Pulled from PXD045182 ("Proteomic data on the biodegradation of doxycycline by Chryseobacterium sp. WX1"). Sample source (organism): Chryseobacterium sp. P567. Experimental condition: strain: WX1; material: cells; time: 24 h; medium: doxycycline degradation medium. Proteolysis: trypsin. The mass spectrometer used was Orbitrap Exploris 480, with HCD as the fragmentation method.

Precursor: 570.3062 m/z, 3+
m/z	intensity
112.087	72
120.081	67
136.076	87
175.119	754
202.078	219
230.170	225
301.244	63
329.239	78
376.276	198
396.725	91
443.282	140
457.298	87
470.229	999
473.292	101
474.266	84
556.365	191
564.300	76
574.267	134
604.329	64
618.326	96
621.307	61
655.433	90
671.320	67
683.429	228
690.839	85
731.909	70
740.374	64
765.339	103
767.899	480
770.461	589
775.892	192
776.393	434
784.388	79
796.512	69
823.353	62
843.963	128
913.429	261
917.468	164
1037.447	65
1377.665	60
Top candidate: [TMT6plex]-VNLVDVSQEALDR with a sodium ion in place of a proton (+21.982 Da); the site is not settled [high]
Measured neutral mass: 1707.897 Da
Peak annotations: y1 at 175.12, cleaved tag at 230.17, b3 at 556.37, y8 at 917.47, b2 at 443.28, b4 at 655.43, y12^2 at 690.84, y4 at 474.27, b1 at 329.24, parent-H2O^3 at 564.30, imm. R-NH3 at 112.09, y9-NH3 at 1037.45, a1 at 301.24